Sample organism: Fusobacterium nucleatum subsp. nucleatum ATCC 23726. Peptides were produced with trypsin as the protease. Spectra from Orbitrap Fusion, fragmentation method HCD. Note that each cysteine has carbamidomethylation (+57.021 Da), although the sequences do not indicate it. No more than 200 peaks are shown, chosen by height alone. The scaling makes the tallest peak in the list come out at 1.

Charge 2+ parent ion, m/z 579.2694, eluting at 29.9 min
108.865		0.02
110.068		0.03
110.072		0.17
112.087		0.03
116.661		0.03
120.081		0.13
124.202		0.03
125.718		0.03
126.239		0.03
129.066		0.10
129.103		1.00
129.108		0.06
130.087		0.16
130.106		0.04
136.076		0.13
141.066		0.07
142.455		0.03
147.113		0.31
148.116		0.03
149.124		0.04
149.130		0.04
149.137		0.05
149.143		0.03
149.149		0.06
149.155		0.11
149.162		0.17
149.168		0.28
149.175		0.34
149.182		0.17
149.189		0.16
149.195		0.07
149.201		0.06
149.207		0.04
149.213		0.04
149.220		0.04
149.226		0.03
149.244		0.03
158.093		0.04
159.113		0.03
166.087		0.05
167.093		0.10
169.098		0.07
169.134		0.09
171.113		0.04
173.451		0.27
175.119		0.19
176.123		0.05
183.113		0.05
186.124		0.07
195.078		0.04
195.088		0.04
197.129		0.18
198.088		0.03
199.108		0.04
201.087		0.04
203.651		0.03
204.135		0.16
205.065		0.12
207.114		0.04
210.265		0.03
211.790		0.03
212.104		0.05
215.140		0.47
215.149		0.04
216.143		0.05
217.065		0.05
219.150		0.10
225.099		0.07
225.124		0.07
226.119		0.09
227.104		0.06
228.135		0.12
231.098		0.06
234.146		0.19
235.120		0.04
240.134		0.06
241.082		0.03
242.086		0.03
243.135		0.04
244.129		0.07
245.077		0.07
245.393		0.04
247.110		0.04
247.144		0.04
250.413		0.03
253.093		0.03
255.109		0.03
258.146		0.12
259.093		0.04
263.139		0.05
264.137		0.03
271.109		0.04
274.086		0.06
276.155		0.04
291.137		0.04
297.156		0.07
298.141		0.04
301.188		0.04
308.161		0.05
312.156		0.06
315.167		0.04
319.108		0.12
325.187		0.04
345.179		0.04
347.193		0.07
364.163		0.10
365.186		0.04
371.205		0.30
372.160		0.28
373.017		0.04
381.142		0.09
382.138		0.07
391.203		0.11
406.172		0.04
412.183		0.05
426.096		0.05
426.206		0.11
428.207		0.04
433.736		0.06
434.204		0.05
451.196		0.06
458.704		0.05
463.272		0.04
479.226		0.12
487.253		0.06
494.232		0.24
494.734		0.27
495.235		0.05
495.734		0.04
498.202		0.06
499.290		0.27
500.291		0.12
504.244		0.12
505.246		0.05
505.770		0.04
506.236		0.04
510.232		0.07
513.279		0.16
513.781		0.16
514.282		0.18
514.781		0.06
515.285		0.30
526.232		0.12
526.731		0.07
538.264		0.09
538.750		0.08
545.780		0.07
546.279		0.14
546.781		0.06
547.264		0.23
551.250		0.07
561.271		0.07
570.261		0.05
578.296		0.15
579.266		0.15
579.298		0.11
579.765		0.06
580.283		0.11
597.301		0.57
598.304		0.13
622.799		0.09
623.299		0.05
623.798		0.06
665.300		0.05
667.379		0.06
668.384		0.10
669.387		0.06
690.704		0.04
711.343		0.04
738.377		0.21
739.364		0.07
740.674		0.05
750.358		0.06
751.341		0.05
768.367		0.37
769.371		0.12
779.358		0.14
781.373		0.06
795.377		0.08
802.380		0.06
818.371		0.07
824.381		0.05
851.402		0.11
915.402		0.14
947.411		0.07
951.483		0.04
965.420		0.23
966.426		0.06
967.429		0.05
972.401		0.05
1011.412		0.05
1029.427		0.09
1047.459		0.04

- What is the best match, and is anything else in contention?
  {"EIM[Oxidation]GNPEHSK": "secure"}

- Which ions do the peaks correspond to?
  y1-H2O	129.103
y5	597.301
a2	215.140
y7	768.367
y1	147.113
y3	371.205
b3-H2O	372.160
y2	234.146
imm H	110.072
y1-NH3	130.087
prec++	579.266
y8	915.402
y5 iso1	598.304
y7 iso1	769.371
int M[Oxidation]GN	319.108
y8-CH4SO	851.402
int PEH	364.163
b2-H2O	225.124
y7-H2O	750.358
prec++ iso1	579.765
int PEHS	451.196
y7-NH3	751.341
prec-H2O++	570.261
a2 iso1	216.143
y9-NH3++	506.236
y1-H2O iso1	130.106
y6	711.343
b2	243.135
y1 iso1	148.116

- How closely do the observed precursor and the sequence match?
  The computed m/z is 579.2664; the error is therefore +5.2 ppm.